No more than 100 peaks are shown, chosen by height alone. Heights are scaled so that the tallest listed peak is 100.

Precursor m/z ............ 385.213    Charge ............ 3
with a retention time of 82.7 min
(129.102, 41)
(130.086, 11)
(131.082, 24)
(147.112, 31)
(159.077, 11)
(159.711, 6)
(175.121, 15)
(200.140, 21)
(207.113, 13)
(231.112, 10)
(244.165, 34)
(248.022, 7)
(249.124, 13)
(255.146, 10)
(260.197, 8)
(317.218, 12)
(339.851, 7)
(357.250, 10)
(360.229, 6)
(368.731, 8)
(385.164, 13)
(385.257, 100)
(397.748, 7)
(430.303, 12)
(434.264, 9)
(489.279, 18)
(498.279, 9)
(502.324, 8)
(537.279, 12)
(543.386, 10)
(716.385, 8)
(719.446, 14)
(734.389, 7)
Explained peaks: {"129.10": "y1-H2O", "130.09": "y1-NH3", "131.08": "a2", "147.11": "y1", "159.08": "b2", "244.17": "y2", "357.25": "y3", "360.23": "y6++", "489.28": "y8-H2O++", "498.28": "y8++", "719.45": "y6"}
What it could be:
- GTEFSFKLPK (near certain, 99%)
Calculated monoisotopic mass: 1152.6179 Da | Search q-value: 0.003 | From protein: Periaxin (Prx, O55103) | Location: 746-755 | Residues whose order the peaks leave open: G1-T2, E3-F4, S5-K7

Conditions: Sample species: Mus musculus. Digest: trypsin. MS/MS on Orbitrap Exploris 480, fragmentation by HCD.